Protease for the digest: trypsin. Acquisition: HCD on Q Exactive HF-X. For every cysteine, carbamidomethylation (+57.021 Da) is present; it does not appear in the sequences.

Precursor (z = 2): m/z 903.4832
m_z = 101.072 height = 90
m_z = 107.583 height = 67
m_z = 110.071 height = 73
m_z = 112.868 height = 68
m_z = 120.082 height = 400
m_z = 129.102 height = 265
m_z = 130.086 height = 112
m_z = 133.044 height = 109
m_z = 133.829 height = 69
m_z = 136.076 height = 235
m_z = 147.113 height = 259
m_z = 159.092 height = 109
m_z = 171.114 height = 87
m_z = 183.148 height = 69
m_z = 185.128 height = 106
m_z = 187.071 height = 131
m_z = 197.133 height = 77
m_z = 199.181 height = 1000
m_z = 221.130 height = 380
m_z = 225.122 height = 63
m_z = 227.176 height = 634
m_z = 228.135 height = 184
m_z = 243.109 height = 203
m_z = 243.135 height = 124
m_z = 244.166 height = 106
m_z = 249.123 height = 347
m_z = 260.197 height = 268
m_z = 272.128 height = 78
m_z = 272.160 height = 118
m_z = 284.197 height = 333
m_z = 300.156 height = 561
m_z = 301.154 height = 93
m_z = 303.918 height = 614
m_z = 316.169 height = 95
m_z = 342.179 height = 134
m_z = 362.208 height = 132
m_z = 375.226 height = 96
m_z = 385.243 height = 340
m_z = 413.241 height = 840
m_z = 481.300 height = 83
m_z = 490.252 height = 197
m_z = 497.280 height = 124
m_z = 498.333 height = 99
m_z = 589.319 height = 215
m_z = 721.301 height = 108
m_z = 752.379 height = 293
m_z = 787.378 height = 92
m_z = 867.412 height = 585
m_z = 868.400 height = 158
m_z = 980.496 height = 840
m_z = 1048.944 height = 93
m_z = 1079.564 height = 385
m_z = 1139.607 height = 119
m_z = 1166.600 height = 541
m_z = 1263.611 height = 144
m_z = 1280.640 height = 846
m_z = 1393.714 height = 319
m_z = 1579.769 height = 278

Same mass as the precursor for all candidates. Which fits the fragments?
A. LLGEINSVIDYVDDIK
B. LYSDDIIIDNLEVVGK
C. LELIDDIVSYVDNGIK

Option A. Number of matched b and y ions: 15 for A, 1 for B and 3 for C.

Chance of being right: 99%
Marked peaks:
a2	199.181
y11	1280.640
b4	413.241
y8	980.496
b2	227.176
y7	867.412
int(LGE)	300.156
y10	1166.600
y9	1079.564
a4	385.243
b3	284.197
y12	1393.714
y6	752.379
y2	260.197
y1-H2O	129.102
y1	147.113
imm Y	136.076
y5	589.319
y4	490.252
int(IN)	228.135
y11-NH3	1263.611
int(GE)	187.071
int(EI)	243.135
y1-NH3	130.086
y3	375.226
int(LG)	171.114
int(EI-H2O)	225.122